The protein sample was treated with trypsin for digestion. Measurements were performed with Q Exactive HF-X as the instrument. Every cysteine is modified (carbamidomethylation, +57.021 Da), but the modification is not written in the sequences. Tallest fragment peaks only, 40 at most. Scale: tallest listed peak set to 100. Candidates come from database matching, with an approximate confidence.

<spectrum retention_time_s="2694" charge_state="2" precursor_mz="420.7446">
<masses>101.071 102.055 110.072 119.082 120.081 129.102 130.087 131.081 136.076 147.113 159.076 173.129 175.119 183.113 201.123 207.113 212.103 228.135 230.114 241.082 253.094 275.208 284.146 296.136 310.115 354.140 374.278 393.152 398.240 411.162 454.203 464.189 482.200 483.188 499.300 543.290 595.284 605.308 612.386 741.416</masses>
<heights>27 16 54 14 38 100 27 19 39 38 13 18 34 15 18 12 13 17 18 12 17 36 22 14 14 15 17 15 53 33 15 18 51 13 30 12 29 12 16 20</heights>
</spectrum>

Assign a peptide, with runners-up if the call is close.
- VTEIPGPK [0.95]

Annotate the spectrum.
102.055 imm. E, 129.102 y1-H2O, 130.087 y1-NH3, 147.113 y1, 173.129 a2, 183.113 b2-H2O, 201.123 b2, 398.240 y4, 741.416 y7

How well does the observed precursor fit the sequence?
Error -0.7 ppm vs. calculated m/z 420.7449.

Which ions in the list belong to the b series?
b2.

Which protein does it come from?
(S)-3-amino-2-methylpropionate transaminase (DPMN_032975, A0A9D4RIS5, Dreissena polymorpha), residues 45 to 52.

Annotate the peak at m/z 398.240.
Ion y4 is the peak at m/z 398.240: the last 4 residues (PGPK), charge 1+.